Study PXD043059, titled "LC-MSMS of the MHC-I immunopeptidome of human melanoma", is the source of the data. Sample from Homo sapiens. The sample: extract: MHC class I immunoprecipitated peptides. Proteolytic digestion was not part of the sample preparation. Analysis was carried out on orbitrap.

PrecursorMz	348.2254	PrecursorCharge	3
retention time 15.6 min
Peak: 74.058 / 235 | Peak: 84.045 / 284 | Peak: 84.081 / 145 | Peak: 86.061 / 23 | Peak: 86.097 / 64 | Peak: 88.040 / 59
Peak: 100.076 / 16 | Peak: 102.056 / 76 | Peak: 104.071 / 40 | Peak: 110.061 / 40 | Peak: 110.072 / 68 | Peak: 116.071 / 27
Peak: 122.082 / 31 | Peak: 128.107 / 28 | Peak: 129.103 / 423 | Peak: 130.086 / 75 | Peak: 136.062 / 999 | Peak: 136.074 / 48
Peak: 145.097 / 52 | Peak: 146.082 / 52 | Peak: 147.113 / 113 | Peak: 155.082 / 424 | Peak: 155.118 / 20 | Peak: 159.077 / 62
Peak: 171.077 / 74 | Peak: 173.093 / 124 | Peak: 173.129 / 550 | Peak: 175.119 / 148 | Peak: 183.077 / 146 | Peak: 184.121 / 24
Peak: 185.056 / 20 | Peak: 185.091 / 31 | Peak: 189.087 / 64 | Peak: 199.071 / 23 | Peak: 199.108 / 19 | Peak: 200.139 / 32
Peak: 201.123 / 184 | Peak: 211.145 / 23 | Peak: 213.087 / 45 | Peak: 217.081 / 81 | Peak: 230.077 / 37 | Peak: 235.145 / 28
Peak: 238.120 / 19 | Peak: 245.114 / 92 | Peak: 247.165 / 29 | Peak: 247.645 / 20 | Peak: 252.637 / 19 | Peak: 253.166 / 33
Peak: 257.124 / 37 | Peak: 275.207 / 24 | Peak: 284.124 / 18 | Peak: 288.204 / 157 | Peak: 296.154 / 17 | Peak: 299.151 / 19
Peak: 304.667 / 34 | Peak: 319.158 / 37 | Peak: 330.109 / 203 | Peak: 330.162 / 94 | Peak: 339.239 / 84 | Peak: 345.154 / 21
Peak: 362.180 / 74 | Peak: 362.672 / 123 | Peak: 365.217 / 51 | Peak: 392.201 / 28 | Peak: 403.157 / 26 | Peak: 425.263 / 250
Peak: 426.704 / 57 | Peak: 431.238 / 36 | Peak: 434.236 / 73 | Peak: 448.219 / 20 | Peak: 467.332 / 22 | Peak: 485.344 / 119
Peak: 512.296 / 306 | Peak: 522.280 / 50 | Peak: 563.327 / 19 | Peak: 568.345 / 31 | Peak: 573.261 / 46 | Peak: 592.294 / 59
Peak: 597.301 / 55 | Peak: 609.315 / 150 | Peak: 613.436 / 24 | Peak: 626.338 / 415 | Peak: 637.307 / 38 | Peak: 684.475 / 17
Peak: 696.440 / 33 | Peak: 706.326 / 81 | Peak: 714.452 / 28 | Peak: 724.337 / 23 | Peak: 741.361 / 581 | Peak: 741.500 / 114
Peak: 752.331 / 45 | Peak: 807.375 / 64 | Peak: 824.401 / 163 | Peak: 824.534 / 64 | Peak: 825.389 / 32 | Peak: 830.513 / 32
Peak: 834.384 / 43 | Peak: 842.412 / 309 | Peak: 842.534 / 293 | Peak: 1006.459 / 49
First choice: TVTGAKPLKK, high
Mass error: -0.2 ppm
Matched intensity: 19%
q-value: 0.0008
Taxon: Homo sapiens
Measured neutral mass: 1041.654 Da
Interpreted peaks: 84.081 immonium K-NH3, 86.097 immonium L/I, 129.103 y1-H2O, 130.086 y1-NH3, 147.113 y1, 173.129 a2, 201.123 b2, 275.207 y2, 467.332 y4-H2O, 485.344 y4, 613.436 y5, 684.475 y6, 741.500 y7, 824.534 y8-H2O